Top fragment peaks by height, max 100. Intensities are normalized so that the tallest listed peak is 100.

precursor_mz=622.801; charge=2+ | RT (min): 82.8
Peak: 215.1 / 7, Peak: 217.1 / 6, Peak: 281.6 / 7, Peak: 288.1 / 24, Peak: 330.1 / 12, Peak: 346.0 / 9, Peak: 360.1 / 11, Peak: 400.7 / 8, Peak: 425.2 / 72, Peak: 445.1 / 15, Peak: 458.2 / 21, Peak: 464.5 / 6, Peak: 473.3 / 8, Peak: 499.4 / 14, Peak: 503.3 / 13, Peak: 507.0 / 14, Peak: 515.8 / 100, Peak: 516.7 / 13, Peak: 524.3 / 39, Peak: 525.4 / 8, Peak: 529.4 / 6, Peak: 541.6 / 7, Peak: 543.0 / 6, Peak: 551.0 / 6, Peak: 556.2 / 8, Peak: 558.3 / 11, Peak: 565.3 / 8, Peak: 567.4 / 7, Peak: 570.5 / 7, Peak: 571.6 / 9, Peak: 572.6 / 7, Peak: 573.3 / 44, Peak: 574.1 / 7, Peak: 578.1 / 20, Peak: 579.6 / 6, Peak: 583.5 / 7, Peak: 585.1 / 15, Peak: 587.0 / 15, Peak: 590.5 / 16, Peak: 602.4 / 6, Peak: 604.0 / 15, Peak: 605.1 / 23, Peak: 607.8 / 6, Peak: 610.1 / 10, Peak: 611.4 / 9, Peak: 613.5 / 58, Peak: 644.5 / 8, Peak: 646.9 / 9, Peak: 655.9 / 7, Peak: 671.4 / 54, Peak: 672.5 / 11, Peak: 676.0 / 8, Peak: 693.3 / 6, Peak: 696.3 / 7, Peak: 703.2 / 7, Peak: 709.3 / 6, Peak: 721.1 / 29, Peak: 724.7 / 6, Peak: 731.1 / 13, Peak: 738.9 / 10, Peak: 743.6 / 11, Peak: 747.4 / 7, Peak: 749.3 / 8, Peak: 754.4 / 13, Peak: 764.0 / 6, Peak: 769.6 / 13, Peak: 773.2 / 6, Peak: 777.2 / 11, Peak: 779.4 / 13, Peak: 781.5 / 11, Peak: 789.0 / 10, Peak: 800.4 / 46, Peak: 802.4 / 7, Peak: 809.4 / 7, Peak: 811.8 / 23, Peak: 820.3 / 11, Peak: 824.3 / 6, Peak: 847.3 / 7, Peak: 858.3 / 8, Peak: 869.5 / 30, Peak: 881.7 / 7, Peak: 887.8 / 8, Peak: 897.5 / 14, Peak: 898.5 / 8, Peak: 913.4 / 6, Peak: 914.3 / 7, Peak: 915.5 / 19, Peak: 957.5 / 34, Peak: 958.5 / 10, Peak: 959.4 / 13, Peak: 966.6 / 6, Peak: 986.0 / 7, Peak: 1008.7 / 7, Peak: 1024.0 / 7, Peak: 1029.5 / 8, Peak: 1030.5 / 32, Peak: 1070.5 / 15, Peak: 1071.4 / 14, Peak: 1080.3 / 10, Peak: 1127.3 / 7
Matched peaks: [(288.1, "y2"), (425.2, "y3"), (524.3, "y4"), (671.4, "y5"), (800.4, "y6"), (400.7, "y6^2"), (915.5, "y7"), (458.2, "y7^2"), (1030.5, "y8"), (515.8, "y8^2"), (573.3, "y9^2"), (215.1, "b2"), (330.1, "b3"), (445.1, "b4"), (721.1, "b6"), (820.3, "b7"), (957.5, "b8"), (1070.5, "b9"), (556.2, "b5-H2O"), (703.2, "b6-H2O"), (693.3, "a6"), (613.5, "p-H2O^2"), (525.4, "y4 iso1"), (672.5, "y5 iso1"), (958.5, "b8 iso1")]
Call: VDDDEFVHLR
Est. probability: 99%
Mods: none | Calculated monoisotopic mass: 1243.5833 Da | Cleavages seen: 9 of 9 | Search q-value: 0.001 | Source protein: Cystatin B (CSTB, A0A8C0PP51) | Protein positions: 59-68 | Protein's organism: Canis lupus | Order not fixed by the main ion series: none

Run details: The sample analysed here came from Canis lupus familiaris. Sample conditions: strain: MDCK; material: extracellular vesicles from conditioned medium; medium: MEM with 5% exosome-depleted FBS; extract: ultracentrifugation pellet, tryptic digest. Enzyme used for proteolysis: trypsin. The instrument was LTQ Orbitrap Elite. Fragment m/z values are accurate only to about 0.5.